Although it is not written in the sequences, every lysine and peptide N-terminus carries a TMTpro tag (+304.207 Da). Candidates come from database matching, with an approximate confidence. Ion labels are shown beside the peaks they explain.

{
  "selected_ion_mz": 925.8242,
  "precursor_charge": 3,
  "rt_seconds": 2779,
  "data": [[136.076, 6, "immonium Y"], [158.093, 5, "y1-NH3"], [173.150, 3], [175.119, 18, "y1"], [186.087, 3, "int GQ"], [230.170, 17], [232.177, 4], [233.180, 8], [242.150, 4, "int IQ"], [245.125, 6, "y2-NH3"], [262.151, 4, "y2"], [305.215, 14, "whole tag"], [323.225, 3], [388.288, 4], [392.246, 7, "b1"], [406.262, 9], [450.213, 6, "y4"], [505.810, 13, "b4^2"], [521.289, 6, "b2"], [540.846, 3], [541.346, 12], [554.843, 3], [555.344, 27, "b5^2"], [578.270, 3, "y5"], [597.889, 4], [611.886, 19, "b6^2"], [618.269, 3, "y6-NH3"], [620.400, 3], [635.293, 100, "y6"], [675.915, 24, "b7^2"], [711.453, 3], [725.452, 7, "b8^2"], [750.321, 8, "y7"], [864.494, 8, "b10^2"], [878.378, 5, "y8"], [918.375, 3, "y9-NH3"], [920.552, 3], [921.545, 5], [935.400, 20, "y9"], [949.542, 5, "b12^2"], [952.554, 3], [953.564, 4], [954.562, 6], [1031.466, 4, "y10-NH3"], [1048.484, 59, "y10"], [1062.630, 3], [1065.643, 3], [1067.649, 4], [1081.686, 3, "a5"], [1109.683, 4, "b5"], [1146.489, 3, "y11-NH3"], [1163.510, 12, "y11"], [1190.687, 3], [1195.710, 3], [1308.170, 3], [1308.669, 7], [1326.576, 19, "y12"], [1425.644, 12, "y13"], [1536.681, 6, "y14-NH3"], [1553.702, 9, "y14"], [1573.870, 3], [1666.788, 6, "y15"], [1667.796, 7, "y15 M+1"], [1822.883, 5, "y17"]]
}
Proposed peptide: SEKGVIQVYDLGQDGQGMSR (0.99)
Elemental formula: C106[13C]14H197N29[15N]4O39S
Theoretical neutral mass: 2774.4518 Da
Explained intensity: 79%
Bond coverage: 18 of 19
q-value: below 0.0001
Protein: Nuclear pore complex protein Nup155 (NUP155, O75694)
Residues: 295-314

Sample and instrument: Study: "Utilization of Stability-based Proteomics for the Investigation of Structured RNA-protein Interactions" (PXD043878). Origin (species): Homo sapiens. Experimental condition: strain: LNCaP; material: nuclear lysate. The protease used was trypsin. The instrument was Orbitrap Exploris 480, and the fragmentation method was HCD.